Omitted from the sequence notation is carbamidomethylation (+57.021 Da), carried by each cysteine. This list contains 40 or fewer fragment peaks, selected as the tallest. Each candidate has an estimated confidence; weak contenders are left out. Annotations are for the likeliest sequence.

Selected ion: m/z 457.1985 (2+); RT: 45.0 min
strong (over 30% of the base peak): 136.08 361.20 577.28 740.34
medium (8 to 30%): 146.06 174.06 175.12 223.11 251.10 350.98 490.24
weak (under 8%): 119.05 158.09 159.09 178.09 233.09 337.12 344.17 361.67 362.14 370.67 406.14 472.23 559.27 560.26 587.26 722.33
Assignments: 175.12 y1 +R | 361.20 y2 +W | 490.24 y3 +E | 577.28 y4 +S | 740.34 y5 +Y | 370.67 y5++ | 174.06 b1 +[Acetyl]-M | 337.12 b2 +Y | 158.09 y1-NH3 | 344.17 y2-NH3 | 472.23 y3-H2O | 559.27 y4-H2O | 722.33 y5-H2O | 361.67 y5-H2O++ | 406.14 b3-H2O | 146.06 a1 | 223.11 internal YS-CO | 233.09 internal YS-H2O | 251.10 internal YS | 136.08 imm Y | 159.09 imm W
Assignment: [Acetyl]-MYSEWR (firm, 99%)
Chemical formula: C41H56N10O12S; Precursor mass error: +2.7 ppm; Protein match: Ral GTPase-activating protein subunit beta (RALGAPB, Q86X10); Protein's organism: Homo sapiens; Measured neutral mass: 912.382 Da; Order not shown by the fragments: none

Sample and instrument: Organism(s): Homo sapiens. The digesting enzyme was trypsin. Fragmentation was carried out by HCD.